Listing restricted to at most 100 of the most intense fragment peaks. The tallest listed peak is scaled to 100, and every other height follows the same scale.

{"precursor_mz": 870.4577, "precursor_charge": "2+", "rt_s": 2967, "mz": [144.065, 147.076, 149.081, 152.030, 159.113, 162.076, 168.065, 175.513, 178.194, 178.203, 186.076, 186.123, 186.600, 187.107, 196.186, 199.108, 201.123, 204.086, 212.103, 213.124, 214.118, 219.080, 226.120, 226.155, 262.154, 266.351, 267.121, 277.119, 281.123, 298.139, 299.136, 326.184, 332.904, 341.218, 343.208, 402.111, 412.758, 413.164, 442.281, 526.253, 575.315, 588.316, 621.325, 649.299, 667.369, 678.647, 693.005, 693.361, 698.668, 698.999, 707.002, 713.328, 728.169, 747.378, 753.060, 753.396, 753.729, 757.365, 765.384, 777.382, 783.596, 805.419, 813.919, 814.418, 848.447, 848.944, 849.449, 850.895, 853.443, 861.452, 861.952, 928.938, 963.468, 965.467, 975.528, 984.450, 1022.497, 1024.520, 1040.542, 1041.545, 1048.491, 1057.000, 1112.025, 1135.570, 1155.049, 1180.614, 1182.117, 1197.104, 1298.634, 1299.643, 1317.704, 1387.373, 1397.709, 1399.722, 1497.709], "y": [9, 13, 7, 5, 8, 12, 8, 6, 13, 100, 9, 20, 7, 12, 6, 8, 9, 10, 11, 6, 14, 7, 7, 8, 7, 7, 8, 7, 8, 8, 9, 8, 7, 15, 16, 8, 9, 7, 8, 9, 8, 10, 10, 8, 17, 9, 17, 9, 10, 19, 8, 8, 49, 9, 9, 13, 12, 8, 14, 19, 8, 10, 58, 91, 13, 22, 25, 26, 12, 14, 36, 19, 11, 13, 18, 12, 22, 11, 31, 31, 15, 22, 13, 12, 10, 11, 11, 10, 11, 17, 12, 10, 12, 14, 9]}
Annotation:
159.11	a2
187.11	b2
326.18	b3-NH3
343.21	b3
442.28	b4
588.32	b5-NH3
667.37	b12²⁺
747.38	y7-H2O
765.38	y7
861.45	precursor-H2O²⁺
861.95	precursor-NH3²⁺
965.47	y9
975.53	b9
1022.50	y10
1135.57	y11
1298.63	y12
1299.64	y12 iso1
1397.71	y13
Top candidate: SVRVYLGAETTRSMGL (99%)
Monoisotopic mass: 1738.9036 Da | Error: -1.6 ppm | Cleavages seen: 8 of 15 | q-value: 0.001 | Measured neutral mass: 1738.901 Da | Order not shown by the fragments: S1-V2, A8-E9, T10-R12, S13-L16

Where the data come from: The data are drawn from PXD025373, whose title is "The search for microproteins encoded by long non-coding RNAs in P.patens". The origin of the sample is Physcomitrium patens. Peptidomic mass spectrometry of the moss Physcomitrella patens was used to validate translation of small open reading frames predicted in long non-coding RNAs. Recorded for this sample: material: gametophore; extract: endogenous peptides. Keep in mind that nobody digested this sample with a protease before measuring it. These are HCD spectra acquired on Q Exactive HF.